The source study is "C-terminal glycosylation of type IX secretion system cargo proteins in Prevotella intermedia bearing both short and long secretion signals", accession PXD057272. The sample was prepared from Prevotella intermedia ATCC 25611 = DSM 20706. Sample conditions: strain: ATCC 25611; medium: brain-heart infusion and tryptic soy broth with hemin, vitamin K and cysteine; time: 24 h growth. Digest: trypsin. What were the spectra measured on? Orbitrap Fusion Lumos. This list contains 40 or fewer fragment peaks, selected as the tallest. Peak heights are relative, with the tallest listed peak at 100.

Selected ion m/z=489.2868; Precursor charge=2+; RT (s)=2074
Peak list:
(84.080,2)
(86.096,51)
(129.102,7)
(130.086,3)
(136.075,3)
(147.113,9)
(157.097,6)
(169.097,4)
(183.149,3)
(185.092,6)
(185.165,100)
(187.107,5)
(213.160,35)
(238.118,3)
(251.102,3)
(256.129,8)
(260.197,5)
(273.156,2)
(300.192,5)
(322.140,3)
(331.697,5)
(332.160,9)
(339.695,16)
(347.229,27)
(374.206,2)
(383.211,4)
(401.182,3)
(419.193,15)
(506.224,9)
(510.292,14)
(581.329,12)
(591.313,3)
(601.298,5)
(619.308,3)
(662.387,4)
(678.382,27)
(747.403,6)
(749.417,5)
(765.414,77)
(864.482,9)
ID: none found
Neutral mass: 976.559 Da